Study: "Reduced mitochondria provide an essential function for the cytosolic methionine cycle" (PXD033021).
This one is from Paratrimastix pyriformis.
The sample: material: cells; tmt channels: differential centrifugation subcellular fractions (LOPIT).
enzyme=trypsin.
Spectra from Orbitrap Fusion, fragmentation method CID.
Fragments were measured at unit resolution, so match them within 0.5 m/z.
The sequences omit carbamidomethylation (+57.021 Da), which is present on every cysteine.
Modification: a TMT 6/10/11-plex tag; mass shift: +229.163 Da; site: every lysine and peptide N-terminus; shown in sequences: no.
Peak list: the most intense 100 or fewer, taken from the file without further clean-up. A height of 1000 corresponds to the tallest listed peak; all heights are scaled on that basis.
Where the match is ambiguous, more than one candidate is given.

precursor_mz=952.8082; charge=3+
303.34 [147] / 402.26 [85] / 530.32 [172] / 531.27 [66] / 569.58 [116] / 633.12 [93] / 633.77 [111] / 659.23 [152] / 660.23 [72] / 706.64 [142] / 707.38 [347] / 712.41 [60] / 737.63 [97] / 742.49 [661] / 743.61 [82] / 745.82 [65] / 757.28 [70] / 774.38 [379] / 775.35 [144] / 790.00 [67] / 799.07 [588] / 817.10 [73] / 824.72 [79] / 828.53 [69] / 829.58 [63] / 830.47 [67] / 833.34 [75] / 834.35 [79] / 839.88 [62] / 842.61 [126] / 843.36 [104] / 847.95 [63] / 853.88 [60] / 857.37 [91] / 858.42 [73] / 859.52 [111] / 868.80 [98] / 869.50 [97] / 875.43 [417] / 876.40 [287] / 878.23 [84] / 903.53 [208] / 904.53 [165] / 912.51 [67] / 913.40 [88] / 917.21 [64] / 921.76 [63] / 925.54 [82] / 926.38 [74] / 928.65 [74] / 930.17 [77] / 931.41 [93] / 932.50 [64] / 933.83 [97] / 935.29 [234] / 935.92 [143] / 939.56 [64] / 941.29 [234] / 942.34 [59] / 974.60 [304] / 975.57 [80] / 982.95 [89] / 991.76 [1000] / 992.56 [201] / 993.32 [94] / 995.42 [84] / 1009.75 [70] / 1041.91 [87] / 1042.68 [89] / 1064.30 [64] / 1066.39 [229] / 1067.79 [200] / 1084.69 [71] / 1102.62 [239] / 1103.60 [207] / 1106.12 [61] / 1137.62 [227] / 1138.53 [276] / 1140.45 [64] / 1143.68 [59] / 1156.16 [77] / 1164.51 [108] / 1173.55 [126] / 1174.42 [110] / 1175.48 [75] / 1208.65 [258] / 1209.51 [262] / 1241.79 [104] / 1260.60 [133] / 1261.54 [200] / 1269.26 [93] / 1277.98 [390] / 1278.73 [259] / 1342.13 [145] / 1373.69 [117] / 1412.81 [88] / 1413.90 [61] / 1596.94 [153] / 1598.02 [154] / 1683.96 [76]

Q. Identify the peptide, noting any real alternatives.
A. VTDNMLYAAGM(ox)ALSAQVTDEQVQR (confident)

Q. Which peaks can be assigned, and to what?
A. 303.34 y2, 402.26 y3, 530.32 y4, 531.27 y4 M+1, 742.49 b12++, 757.28 y6-NH3, 774.38 y6, 775.35 y6 M+1, 790.00 b13-H2O++, 799.07 b13++, 833.34 b14-H2O++, 842.61 b14++, 875.43 y7, 876.40 y7 M+1, 878.23 b15++, 903.53 b6, 974.60 y8, 975.57 y8 M+1, 991.76 b17++, 1041.91 b18++, 1102.62 y9, 1103.60 y9 M+1, 1137.62 b8, 1173.55 y10, 1174.42 y10 M+1, 1208.65 b9, 1260.60 y11, 1277.98 b22++, 1342.13 b23++, 1373.69 y12, 1412.81 b11, 1413.90 b11 M+1, 1596.94 b13, 1598.02 b13 M+1, 1683.96 b14

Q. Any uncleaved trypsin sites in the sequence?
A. Missed cleavages: none.

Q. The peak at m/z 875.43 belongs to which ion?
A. The peak at m/z 875.43 comes from y7, that is, the last 7 residues (TDEQVQR), charge 1+.

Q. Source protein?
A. Malic enzyme (PAPYR_8487, A0ABQ8UD51), residues 406 to 429.

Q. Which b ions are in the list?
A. b6, b8, b9, b11, b12, b13, b14, b15, b17, b18, b22 and b23.